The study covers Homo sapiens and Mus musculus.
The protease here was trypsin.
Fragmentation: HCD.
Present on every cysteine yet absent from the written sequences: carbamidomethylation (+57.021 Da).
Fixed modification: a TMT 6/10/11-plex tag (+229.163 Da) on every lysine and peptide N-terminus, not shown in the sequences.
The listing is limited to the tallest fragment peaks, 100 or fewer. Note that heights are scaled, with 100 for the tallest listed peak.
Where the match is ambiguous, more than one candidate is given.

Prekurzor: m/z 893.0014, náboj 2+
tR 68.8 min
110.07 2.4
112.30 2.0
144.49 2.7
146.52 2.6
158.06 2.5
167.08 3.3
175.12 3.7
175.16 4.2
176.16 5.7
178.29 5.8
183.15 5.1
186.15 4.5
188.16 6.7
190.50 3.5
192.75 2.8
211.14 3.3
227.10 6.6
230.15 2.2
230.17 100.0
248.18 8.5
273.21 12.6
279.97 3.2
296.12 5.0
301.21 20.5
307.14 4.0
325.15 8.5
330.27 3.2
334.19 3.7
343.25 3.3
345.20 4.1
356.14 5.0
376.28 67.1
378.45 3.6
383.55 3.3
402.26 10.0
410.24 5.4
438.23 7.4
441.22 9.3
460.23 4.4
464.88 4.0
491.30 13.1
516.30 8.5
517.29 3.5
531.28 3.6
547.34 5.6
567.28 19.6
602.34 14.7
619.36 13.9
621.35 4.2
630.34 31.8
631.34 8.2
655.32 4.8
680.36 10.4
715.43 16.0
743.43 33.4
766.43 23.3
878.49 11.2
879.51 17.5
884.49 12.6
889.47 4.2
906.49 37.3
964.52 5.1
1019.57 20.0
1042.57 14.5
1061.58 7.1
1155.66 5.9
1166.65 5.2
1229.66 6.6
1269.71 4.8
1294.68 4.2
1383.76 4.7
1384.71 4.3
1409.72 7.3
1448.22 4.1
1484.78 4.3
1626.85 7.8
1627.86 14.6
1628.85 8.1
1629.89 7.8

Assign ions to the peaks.
y1 at 376.28 | y2 at 491.30 | y3 at 619.36 | y4 at 766.43 | y5 at 879.51 | y6 at 1042.57 | y7 at 1155.66 | y8 at 1269.71 | y9 at 1383.76 | b1 at 301.21 | b2 at 402.26 | b3 at 516.30 | b4 at 630.34 | b5 at 743.43 | b6 at 906.49 | b7 at 1019.57 | b8 at 1166.65 | b10 at 1409.72 | b6-NH3 at 889.47 | a1 at 273.21 | a4 at 602.34 | a5 at 715.43 | a6 at 878.49 | p-NH3^2 at 884.49 | tag ion at 230.17

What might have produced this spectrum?
ATNNLYIFQDK
Estimated confidence: confident, 99%

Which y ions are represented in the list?
y1, y2, y3, y4, y5, y6, y7, y8 and y9.

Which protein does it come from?
Serine/threonine-protein phosphatase 2A 55 kDa regulatory subunit B gamma isoform (PPP2R2C, Q9Y2T4, Homo sapiens), residues 431 to 441; number of other genes with the same peptide: 5.

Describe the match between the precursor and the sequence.
The mass error is +0.5 ppm, as the calculated m/z is 893.0010.

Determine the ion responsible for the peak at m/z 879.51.
mz=879.51; ion=y5; description=the last 5 residues (IFQDK), charge 1+